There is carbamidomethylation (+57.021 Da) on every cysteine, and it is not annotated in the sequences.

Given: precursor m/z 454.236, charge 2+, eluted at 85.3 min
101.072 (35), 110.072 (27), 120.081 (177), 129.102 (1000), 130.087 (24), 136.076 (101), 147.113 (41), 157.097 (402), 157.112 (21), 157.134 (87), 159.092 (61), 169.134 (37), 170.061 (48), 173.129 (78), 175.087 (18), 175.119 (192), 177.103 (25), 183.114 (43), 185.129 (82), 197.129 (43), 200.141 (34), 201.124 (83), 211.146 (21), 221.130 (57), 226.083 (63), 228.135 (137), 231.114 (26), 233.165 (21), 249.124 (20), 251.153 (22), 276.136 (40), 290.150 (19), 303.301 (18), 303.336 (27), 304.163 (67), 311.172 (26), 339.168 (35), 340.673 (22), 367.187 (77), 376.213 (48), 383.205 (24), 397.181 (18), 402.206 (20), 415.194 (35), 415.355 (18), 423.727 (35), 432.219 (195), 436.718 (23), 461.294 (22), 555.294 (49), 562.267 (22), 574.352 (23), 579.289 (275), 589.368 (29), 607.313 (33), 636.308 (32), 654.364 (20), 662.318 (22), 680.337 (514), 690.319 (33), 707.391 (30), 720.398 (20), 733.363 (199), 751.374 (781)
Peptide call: (carb)-IATFQER 85%; or none of these 15%
PTMs: carbamylation on the N-terminus
Formula: C39H62N12O13
Explained intensity: 71%
Cleavages seen: 6 of 6
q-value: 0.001
Precursor neutral mass: 906.457 Da
Residues whose order the peaks leave open: none
Peak assignments: 101.072 is Imm-Q, 120.081 is Imm-F, 129.102 is a1, 157.097 is b1, 175.119 is y1, 200.141 is a2, 221.130 is internal-TF-CO, 228.135 is b2, 231.114 is internal-TF-H2O, 249.124 is internal-TF, 276.136 is internal-FQ, 290.150 is y4++, 304.163 is y2, 311.172 is b3-H2O, 340.673 is y5++, 367.187 is y6-H2O++, 415.194 is y3-NH3, 432.219 is y3, 562.267 is y4-NH3, 579.289 is y4, 680.337 is y5, 751.374 is y6

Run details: Proteins were proteolysed with trypsin. For these spectra the fragmentation method was HCD.